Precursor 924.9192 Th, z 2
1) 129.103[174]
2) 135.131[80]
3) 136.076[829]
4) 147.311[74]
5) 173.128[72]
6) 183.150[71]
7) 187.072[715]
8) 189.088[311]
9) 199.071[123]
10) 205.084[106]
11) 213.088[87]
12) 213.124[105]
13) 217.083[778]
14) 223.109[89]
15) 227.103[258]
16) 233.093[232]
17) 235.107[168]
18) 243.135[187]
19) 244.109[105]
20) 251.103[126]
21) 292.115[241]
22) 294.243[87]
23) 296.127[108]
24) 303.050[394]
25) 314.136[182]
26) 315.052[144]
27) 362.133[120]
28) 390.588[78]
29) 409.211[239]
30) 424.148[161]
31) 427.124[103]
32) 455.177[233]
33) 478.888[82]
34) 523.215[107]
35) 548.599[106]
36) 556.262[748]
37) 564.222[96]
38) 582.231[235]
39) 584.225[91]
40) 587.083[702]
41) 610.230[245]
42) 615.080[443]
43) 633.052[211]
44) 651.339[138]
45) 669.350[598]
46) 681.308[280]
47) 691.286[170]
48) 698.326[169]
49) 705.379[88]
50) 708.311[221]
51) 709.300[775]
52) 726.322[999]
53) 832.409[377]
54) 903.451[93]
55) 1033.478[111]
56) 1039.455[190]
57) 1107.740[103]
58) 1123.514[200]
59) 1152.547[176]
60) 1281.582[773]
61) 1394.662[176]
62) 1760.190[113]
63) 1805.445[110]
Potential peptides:
* NGPDGWVPESIEIYSEG, high
Mods: none
Theoretical neutral mass: 1847.8214 Da
Precursor mass error: +1.3 ppm
Bonds covered: 7 of 16
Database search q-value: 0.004
Measured neutral mass: 1847.824 Da
Termini: one end was not made by the enzyme
Marked peaks: b7 726.322; imm Y 136.076; b7-17 709.300; b12 1281.582; PESIE internal 556.262; y2-18 187.072; PESIEI internal 669.350; b6-17 610.230; y3 292.115; y4 455.177; b7-18 708.311; y10 1123.514; b10 1039.455; PES internal 314.136; b11 1152.547; b13 1394.662; a7 698.326; b5-17 424.148; PES-18 internal 296.127; y2 205.084

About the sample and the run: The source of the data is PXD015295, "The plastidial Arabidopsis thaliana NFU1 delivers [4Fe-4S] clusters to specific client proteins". The sample derives from Arabidopsis thaliana. Proteins were cut into peptides with trypsin. The spectra were recorded on Q Exactive. Fragment m/z values are singly charged equivalents where a charge could be assigned, and as recorded otherwise.